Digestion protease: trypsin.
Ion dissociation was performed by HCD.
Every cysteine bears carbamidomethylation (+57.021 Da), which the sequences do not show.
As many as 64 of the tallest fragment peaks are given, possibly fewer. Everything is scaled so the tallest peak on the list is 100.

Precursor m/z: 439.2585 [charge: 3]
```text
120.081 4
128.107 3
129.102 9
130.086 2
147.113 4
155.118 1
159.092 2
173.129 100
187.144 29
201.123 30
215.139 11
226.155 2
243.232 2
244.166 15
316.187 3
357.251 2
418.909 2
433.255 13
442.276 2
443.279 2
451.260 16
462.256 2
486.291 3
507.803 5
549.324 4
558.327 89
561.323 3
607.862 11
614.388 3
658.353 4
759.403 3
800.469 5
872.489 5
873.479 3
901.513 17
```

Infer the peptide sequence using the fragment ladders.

Since the precursor at m/z 439.2585 has charge 3+, its neutral mass is 1314.754 Da.

Reading the y ions from the C-terminus, with water plus a proton (19.018) as the start:
y1 147.113: +128.095 = K
y2 244.166: +97.053 = P
y3 357.251: +113.085 = L/I
y4 486.291: +129.040 = E
y5 614.388: +128.097 = K
y6 800.469: +186.081 = W
y7 901.513: +101.044 = T
End of the y ladder to MH+: 414.25 = a stretch that the mass alone does not identify

Reading, N- to C-terminus: [414.25]TWKELPK (unresolved stretches are given as masses). L is written for L/I.

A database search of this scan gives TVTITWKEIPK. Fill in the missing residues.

- TVTI: calculated 414.248, observed 414.25
The whole peptide comes to 1314.755 Da, against 1314.754 measured.

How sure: 99%
Peak labels: 129.102 (y_1-H2O), 130.086 (y_1-NH3), 147.113 (y_1), 159.092 (imm(W)), 173.129 (a_2), 187.144 (internal TI-CO), 201.123 (b_2), 215.139 (internal TI), 226.155 (y_2-H2O), 244.166 (y_2), 316.187 (internal TIT), 357.251 (y_3), 433.255 (parent-H2O 3+), 451.260 (y_7 2+), 486.291 (y_4), 507.803 (y_8 2+), 549.324 (y_9-H2O 2+), 558.327 (y_9 2+), 607.862 (y_10 2+), 614.388 (y_5), 800.469 (y_6), 901.513 (y_7)